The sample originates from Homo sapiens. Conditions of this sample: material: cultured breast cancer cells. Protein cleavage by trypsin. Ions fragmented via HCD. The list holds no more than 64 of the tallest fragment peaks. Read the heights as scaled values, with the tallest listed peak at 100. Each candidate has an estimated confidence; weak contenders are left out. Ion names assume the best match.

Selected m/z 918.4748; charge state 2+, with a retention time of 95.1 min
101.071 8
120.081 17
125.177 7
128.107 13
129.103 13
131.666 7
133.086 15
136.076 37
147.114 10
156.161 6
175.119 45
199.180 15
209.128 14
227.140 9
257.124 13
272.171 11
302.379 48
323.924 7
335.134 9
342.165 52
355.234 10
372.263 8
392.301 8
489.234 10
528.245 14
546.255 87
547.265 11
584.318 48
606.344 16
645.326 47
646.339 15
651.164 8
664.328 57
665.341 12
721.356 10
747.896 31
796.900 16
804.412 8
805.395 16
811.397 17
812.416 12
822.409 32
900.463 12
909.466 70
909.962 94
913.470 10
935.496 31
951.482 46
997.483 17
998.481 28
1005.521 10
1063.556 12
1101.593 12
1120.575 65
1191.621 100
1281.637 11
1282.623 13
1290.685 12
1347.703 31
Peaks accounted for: y1 +R (175.12), y5 (606.34), y6 +D (721.36), y7 +T (822.41), y8 +L (935.50), y9 +Q (1063.56), y10 +G (1120.58), y11 +A (1191.62), y12 +V (1290.69), y13 +G (1347.70), y14^2 +F (747.90), y15^2 +D (805.40), b2 +(+42.01)-LA (227.14), b3 +D (342.17), b4 +F (489.23), b5 +G (546.26), b6 +V (645.33), y7-18 (804.41), y13-18^2 (665.34), y15-17^2 (796.90), b2-18 (209.13), b5-18 (528.25), b10-17 (997.48), a1 (128.11), precursor-18^2 (909.47), precursor-17^2 (909.96), int(AGQ) (257.12), imm Q (101.07), imm F (120.08)
Call: (+42.01)-LADFGVAGQLTDTMAKR (confidence 90%)
Formula: C79H130N22O26S
Calculated monoisotopic mass: 1834.9247 Da
Mass error: +5.6 ppm
Backbone bonds with an ion: 12 of 16
Precursor neutral mass: 1834.935 Da